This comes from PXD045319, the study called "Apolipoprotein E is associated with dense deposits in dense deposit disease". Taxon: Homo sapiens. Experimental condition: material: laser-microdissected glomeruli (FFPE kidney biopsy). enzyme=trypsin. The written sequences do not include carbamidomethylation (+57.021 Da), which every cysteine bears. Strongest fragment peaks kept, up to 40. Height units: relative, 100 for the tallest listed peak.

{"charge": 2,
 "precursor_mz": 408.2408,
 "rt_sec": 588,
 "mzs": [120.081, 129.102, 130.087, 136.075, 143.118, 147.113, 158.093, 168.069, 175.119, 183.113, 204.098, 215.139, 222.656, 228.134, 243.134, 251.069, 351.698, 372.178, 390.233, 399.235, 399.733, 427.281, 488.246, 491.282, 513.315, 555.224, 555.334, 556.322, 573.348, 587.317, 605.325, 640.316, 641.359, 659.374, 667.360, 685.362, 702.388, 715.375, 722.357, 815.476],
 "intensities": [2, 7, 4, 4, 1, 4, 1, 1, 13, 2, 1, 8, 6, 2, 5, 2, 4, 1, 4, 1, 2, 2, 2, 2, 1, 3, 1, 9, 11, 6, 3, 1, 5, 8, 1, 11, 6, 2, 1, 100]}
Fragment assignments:
129.102  y1-H2O
130.087  y1-NH3
147.113  y1
215.139  a2
243.134  b2
399.235  b3
556.322  y5-NH3
573.348  y5
815.476  precursor
Rank 1: ELRVGNK
Confidence in the match: 45%
Could also be: LERVGNK - 45%